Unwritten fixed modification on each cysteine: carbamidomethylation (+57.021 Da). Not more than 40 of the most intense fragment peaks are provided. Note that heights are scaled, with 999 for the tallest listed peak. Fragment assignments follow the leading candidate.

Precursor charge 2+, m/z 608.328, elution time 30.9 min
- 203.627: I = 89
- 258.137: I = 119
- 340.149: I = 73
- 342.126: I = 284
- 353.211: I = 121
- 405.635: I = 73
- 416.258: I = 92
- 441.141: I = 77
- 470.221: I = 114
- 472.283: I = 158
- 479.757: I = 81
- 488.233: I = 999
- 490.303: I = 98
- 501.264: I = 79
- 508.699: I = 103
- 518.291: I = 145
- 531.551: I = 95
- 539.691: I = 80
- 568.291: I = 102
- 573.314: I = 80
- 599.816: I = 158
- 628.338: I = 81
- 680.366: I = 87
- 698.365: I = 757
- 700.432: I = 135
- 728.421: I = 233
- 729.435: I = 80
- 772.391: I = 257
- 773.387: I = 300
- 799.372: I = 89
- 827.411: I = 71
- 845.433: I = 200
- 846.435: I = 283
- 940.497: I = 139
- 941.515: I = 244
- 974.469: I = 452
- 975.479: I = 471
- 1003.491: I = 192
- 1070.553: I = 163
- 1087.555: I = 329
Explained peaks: 258.137 -> y2-18; 342.126 -> int(PDE); 353.211 -> b3-18; 470.221 -> y4-18; 488.233 -> y4; 501.264 -> b4-17; 518.291 -> b4; 599.816 -> precursor-17^2; 680.366 -> y6-18; 698.365 -> y6; 700.432 -> a6; 728.421 -> b6; 827.411 -> y7-18; 845.433 -> y7; 940.497 -> b8; 974.469 -> y8; 975.479 -> y8 iso1; 1087.555 -> y9
Assignment: KIEFPLPDEK, firm
Elemental formula: C57H90N12O17; Calculated monoisotopic mass: 1214.6547 Da; Backbone bonds with an ion: 6 of 9; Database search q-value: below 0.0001; Residues whose order the peaks leave open: P5-L6, P7-D8, E9-K10

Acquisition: Sample conditions: organism: Macaca fascicularis; material: sperm. enzyme=trypsin. The measurements were made on timsTOF Pro.